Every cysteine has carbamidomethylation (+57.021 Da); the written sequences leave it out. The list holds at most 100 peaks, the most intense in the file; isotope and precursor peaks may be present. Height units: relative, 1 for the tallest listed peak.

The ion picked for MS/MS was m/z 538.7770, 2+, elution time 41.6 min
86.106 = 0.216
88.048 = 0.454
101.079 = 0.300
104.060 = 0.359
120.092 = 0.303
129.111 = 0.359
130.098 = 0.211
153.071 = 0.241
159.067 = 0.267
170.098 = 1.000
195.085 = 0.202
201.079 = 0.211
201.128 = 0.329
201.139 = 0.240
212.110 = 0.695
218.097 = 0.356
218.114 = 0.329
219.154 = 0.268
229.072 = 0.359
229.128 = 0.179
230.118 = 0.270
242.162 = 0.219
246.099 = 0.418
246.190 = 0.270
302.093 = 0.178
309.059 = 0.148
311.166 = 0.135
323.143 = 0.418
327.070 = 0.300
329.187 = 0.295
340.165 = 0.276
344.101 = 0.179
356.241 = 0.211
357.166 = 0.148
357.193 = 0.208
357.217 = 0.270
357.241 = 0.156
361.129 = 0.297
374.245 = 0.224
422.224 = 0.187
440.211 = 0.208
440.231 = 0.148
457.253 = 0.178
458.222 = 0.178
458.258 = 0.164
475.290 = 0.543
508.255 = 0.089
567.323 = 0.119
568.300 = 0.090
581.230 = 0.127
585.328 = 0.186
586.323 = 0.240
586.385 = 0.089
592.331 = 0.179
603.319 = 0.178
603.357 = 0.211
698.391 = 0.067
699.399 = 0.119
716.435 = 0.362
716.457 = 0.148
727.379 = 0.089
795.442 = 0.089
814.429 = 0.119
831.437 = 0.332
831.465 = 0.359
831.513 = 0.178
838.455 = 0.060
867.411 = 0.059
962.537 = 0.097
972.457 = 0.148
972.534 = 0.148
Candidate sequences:
  NMDIQTQVK, confident, 99%
Matched intensity: 18%
Protein match: Inosine-5'-monophosphate dehydrogenase (guaB, P56088)
Precursor neutral mass: 1075.539 Da
Fragment annotation: a2 (218.10); b3-NH3 (344.10); y3-NH3 (357.22); y3 (374.25); y4 (475.29); y5-NH3 (586.32); y5 (603.36); y6-NH3 (699.40); y6 (716.44); y7-NH3 (814.43); y7 (831.47)

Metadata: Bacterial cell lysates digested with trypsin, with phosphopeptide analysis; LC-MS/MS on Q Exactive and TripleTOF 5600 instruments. Conditions of this sample: organism: Helicobacter pylori. Cleaved with trypsin.